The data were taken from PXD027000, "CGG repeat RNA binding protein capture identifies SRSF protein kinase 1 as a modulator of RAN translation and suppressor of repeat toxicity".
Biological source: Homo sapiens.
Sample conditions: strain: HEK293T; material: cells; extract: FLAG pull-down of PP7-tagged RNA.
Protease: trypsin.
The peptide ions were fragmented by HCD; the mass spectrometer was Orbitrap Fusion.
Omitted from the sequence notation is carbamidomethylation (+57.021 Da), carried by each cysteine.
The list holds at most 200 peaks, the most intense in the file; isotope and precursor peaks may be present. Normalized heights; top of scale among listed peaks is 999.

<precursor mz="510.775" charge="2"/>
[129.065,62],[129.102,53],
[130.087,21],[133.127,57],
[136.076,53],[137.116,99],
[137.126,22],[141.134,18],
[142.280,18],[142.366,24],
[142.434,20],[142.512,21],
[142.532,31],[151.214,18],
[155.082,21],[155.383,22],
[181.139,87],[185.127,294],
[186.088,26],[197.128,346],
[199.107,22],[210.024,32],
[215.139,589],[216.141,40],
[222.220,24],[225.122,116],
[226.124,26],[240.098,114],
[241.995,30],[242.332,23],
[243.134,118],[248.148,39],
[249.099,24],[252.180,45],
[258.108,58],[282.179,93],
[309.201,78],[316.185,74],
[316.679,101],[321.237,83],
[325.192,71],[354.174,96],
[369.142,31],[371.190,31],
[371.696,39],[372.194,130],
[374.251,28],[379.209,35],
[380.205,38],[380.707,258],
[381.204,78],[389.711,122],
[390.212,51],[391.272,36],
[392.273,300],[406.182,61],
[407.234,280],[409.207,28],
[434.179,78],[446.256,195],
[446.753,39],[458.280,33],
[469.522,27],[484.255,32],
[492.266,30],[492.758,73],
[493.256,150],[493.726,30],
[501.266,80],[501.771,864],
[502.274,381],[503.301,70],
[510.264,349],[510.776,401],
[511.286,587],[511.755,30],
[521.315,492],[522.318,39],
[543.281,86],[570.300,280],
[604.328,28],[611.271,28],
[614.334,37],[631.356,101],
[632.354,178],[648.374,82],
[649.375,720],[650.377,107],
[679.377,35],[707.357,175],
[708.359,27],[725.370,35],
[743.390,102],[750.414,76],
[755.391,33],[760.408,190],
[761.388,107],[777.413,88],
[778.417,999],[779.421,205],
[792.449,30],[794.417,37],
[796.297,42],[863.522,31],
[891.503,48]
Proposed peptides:
1. ELEQEAK[+8.0142]R[+10.0083] | 99%
Bonds covered: 7 of 7 | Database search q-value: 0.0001 | Source protein: Microfibrillar-associated protein 1 (MFAP1, P55081) | Position in protein: 224-231 | Species: Homo sapiens
What each peak is:
778.417: y6
501.771: precursor-H2O++
649.375: y5
215.139: a2
521.315: y4
510.776: precursor++
502.274: precursor-H2O++ iso1
392.273: y3
185.127: y1
380.707: y6-H2O++
779.421: y6 iso1
446.256: y7++
760.408: y6-H2O
632.354: y5-NH3
389.711: y6++
243.134: b2
225.122: b2-H2O
240.098: internal EQ-H2O
761.388: y6-NH3
650.377: y5 iso1
316.679: y5-NH3++
321.237: y2
381.204: y6-NH3++
316.185: y5-H2O++
325.192: y5++
503.301: y4-H2O
258.108: internal EQ
390.212: y6++ iso1
891.503: y7
216.141: a2 iso1
522.318: y4 iso1
446.753: y7++ iso1
371.190: internal LEQ
611.271: b5-H2O
226.124: b2-H2O iso1